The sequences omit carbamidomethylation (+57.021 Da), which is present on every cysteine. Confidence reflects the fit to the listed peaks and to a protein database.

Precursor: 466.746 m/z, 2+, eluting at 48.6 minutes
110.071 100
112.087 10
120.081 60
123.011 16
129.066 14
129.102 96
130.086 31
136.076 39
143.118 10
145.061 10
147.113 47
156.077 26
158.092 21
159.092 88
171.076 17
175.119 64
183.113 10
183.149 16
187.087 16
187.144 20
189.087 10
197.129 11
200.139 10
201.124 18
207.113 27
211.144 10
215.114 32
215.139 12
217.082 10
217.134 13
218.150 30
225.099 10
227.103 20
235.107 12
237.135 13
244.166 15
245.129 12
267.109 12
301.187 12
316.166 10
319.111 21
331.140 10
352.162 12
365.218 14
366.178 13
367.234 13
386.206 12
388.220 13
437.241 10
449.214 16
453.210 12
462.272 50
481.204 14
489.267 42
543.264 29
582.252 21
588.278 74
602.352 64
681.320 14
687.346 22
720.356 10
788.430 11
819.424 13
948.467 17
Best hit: SGWITSGPK (prob. 0.99)
Chemical formula: C42H65N11O13
Matched intensity: 29%
Bonds covered: 7 of 8
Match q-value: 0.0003
Neutral mass: 931.477 Da
Order taken from the database: S1-G2
Annotated peaks: 129.102 [y1-H2O+], 130.086 [y1-NH3+], 145.061 [b2+], 147.113 [y1+], 159.092 [immonium W], 244.166 [y2+], 301.187 [y3+], 331.140 [b3+], 386.206 [y7-NH3++], 388.220 [y4+], 489.267 [y5+], 602.352 [y6+], 788.430 [y7+]
Further peaks fit a co-eluting peptide: TDVHEVEEPFAK (3+), giving 217.082 [b2+], 218.150 [y2+], 365.218 [y3+], 453.210 [b4+], 462.272 [y4+], 582.252 [b5+], 681.320 [b6+], 720.356 [y6+], 819.424 [y7+], 948.467 [y8+]

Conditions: Proteins were subjected to digestion with trypsin. Spectra were recorded on Orbitrap Exploris 480 using HCD fragmentation.